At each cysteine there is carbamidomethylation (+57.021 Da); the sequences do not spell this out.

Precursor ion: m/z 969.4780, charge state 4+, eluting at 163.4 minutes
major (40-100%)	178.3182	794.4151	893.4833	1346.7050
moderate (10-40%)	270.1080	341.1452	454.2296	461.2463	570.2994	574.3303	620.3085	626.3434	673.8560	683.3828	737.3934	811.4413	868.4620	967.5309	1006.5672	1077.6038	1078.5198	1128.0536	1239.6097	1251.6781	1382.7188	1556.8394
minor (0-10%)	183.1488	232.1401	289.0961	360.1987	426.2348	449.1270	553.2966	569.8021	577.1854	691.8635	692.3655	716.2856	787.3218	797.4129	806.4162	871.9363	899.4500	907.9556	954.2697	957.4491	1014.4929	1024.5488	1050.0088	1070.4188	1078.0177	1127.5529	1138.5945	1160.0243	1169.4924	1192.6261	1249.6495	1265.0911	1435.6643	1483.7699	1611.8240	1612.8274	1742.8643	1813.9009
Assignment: RGDIQIQGVGNLMTQMAGCCQPLPGDAIVGYITQGR
Certainty: confident
Chemical formula: C162H268N50O52S4 | Calculated mass: 3873.8747 Da | Precursor mass error: +2.1 ppm | Matched intensity: 77% | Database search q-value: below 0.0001 | Neutral mass: 3873.883 Da
Peak assignments: 232.1401 y(2), 270.1080 PGD internal, 289.0961 CQ internal, 341.1452 PGDA internal, 360.1987 y(3), 449.1270 CCQ internal, 454.2296 PGDAI internal, 461.2463 y(4), 553.2966 PGDAIV internal, 569.8021 b(11)(2+), 570.2994 b(5), 574.3303 y(5), 626.3434 b(12)(2+), 673.8560 y(13)(2+), 683.3828 b(6), 691.8635 b(13)(2+), 692.3655 b(13)(2+) M+1, 737.3934 y(6), 794.4151 y(7), 797.4129 b(15)-H2O(2+), 806.4162 b(15)(2+), 811.4413 b(7), 868.4620 b(8), 871.9363 b(16)(2+), 893.4833 y(8), 967.5309 b(9), 1006.5672 y(9), 1024.5488 b(10), 1077.6038 y(10), 1138.5945 b(11), 1160.0243 b(21)(2+), 1192.6261 y(11), 1249.6495 y(12), 1251.6781 b(12), 1265.0911 b(23)(2+), 1346.7050 y(13), 1382.7188 b(13), 1483.7699 b(14), 1556.8394 y(15), 1611.8240 b(15), 1612.8274 b(15) M+1, 1742.8643 b(16), 1813.9009 b(17)

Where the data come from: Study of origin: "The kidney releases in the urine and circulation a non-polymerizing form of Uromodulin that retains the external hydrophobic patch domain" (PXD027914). Conditions of this sample: organism: Homo sapiens; method: Orbitrap Fusion Lumos, trypsin digest, EThcD. Digested with trypsin. The peptide ions were fragmented by HCD.